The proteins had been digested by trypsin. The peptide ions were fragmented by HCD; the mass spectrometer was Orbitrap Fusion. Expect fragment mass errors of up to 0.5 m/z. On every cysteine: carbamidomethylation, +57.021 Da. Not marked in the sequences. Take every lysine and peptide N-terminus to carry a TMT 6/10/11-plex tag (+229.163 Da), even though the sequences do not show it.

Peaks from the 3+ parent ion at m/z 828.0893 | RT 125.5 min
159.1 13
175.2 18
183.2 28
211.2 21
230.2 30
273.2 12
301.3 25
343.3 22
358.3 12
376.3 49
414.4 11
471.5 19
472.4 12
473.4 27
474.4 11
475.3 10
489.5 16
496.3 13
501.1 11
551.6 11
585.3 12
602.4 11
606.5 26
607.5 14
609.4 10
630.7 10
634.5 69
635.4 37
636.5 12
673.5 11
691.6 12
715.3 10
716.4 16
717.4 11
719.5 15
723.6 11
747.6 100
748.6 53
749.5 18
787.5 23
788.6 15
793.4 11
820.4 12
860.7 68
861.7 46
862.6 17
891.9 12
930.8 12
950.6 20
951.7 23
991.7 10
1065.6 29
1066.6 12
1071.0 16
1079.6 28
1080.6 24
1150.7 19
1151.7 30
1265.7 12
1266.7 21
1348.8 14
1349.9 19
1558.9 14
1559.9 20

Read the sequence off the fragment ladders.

A neutral mass of 2481.246 Da follows from the precursor at m/z 828.0893 with charge 3+.

y-ion series, C-terminus onward, starting at 19.018 (water plus a proton):
y1 175.2: +156.2 = R
y? 602.4: +427.2 = a gap that this step does not resolve
y? 716.4: +114.0 = N
y? 787.5: +71.1 = A
y? 950.6: +163.1 = Y
y? 1079.6: +129.0 = E
y? 1150.7: +71.1 = A
y? 1265.7: +115.0 = D
Taking the last y ion from MH+ leaves 1216.6 = a gap that this step does not resolve

The b ladder begins at 1.007 (a proton) and is read from the N-terminus:
b1 301.3: +300.3 = A with the terminal +229.16
b2 414.4: +113.1 = L/I
b3 471.5: +57.1 = G
b4 634.5: +163.0 = Y
b5 747.6: +113.1 = L/I
b6 860.7: +113.1 = L/I

The complement of y 1265.7 lies 356.9 from b 860.7: a gap consistent with K(+229.16)

What the steps support is ALGYLL{356.9}DAEYAN{427.2}R; they leave the rest open. Read L as L or I.

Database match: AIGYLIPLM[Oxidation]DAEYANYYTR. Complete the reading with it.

PLM[Oxidation] weighs 357.172, for the gap of 356.9.
YYT weighs 427.174, for the gap of 427.2.
The peptide's calculated mass is 2481.245 Da.

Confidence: 99%
Explained peaks:
b5	747.6
b4	634.5
b6	860.7
b5 13C	748.6
b6 13C	861.7
b4 13C	635.4
y8	1079.6
a4	606.5
b1	301.3
y8 13C	1080.6
y6	787.5
y7	950.6
b3	471.5
y9	1150.7
y1	175.2
y5	716.4
y6 13C	788.6
y10	1265.7
b2	414.4
y4	602.4
b9^2	609.4